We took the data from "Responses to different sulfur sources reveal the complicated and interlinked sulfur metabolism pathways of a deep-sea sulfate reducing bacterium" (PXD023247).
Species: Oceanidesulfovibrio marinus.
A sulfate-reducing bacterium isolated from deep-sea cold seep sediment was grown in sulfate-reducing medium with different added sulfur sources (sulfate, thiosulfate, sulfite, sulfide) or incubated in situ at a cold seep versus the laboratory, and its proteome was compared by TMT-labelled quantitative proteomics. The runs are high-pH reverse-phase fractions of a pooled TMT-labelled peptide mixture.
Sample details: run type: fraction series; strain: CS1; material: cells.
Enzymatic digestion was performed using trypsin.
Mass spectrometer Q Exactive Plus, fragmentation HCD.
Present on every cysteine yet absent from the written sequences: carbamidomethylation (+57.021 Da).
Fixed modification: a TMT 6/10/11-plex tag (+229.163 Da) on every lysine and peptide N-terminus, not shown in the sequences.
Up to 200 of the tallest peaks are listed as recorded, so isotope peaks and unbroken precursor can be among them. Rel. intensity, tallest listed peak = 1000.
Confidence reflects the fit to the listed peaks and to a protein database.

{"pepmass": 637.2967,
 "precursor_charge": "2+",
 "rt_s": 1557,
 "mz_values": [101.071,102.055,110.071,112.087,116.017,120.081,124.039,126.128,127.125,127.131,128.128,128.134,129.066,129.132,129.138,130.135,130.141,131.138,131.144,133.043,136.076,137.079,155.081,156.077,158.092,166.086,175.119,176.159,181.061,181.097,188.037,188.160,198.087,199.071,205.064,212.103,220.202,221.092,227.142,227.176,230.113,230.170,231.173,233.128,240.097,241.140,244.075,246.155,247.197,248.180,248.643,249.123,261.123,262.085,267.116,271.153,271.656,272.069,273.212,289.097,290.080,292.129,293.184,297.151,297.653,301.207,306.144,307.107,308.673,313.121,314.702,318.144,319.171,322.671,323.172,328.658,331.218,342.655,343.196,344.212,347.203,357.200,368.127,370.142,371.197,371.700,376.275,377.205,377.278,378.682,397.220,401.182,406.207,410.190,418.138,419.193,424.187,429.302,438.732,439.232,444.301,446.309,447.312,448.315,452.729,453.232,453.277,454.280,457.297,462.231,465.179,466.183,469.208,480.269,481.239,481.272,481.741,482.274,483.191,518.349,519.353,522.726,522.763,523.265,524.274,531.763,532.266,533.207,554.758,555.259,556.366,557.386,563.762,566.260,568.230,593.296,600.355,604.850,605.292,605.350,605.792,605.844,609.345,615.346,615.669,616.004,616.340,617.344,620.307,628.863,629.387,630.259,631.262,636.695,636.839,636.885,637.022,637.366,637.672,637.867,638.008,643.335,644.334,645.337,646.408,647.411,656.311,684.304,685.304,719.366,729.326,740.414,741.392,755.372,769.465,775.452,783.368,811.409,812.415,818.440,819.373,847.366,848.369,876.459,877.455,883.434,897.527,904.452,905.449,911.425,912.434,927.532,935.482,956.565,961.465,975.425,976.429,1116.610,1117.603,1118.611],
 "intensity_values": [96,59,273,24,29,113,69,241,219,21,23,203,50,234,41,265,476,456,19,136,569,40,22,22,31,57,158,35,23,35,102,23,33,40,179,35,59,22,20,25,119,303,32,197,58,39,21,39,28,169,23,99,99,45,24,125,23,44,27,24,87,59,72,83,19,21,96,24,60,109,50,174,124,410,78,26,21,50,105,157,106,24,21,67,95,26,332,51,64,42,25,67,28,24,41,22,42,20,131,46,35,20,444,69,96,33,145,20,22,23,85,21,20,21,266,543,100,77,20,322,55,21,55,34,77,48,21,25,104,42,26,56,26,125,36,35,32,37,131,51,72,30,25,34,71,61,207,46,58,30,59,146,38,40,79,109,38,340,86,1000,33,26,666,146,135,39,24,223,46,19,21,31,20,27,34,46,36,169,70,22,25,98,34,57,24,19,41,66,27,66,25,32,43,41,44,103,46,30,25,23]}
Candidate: NHYPYGM(+15.99)F
Assignment confidence: 99%
PTMs: oxidation on M7; Chemical formula: C57[13C]4H81N12[15N]O15S; Precursor mass error: -0.9 ppm; Bonds covered: 7 of 7; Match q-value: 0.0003; Measured neutral mass: 1272.579 Da; Termini: one end was not made by the enzyme; Residues the ladder does not order: none
Matched peaks: 166.086 y1 | 313.121 y2 | 370.142 y3 | 533.207 y4 | 630.259 y5 | 344.212 b1 | 481.272 b2 | 644.334 b3 | 741.392 b4 | 371.197 b4++ | 904.452 b5 | 452.729 b5++ | 961.465 b6 | 481.239 b6++ | 554.758 b7++ | 249.123 y2-CH4SO | 306.144 y3-CH4SO | 469.208 y4-CH4SO | 566.260 y5-CH4SO | 729.326 y6-CH4SO | 453.277 a2 | 616.340 a3 | 876.459 a5 | 318.144 internal PYG | 368.127 internal YGM(+15.99) | 424.187 internal YPY | 465.179 internal PYGM(+15.99) | 110.071 immonium H | 120.081 immonium F | 136.076 immonium Y | 230.170 intact tag | 126.128 reporter ion | 127.125 reporter ion | 127.131 reporter ion | 128.128 reporter ion | 128.134 reporter ion | 129.132 reporter ion | 129.138 reporter ion | 130.135 reporter ion | 130.141 reporter ion | 131.138 reporter ion | 131.144 reporter ion | 137.079 immonium Y isotope | 231.173 intact tag isotope | 371.700 b4++ isotope | 453.232 b5++ isotope | 454.280 a2 isotope | 466.183 internal PYGM(+15.99) isotope | 481.741 b6++ isotope | 482.274 b2 isotope | 555.259 b7++ isotope | 617.344 a3 isotope | 631.262 y5 isotope | 645.337 b3 isotope | 905.449 b5 isotope